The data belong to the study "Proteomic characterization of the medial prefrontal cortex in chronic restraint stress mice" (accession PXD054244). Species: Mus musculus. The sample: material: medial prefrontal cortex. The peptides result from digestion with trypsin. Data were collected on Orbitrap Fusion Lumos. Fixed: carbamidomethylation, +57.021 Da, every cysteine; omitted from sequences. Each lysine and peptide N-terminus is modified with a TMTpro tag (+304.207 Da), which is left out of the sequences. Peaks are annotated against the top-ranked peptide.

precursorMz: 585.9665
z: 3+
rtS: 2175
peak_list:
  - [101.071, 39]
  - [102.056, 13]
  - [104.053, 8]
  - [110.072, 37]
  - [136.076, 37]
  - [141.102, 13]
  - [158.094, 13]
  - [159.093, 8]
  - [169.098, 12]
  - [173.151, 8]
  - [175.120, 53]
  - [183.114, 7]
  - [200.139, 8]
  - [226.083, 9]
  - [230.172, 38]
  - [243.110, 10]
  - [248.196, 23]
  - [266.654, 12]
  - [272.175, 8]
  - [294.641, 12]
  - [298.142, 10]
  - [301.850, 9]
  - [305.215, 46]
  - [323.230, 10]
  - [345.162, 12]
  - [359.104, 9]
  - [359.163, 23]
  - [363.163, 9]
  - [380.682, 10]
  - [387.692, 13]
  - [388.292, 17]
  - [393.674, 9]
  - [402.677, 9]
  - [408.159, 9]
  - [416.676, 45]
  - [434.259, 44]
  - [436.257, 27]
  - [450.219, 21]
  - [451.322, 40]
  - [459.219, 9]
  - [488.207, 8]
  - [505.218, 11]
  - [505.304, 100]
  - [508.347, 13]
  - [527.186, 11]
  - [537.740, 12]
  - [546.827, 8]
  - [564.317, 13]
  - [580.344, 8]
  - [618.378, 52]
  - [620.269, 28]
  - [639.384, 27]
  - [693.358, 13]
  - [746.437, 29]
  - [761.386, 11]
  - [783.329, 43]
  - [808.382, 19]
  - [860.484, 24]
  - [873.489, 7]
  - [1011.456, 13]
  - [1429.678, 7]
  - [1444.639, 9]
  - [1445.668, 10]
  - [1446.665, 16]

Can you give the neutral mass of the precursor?
Result 1754.878 Da; calc: (m/z − 1.00728) × 3.

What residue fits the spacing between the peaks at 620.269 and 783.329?
The two peaks differ by 163.060; this matches tyrosine (Y), residue mass 163.063.

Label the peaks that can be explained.
505.30 is b2 | 175.12 is y1 | 618.38 is b3 | 305.22 is tag ion | 434.26 is b1 | 783.33 is y6 | 101.07 is immonium Q | 136.08 is immonium Y | 746.44 is b4 | 620.27 is y5 | 860.48 is b5 | 359.16 is y3-18 | 158.09 is y1-17 | 102.06 is immonium E | 488.21 is y4-17

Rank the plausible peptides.
EALQNIYDQSDR, very high, 99%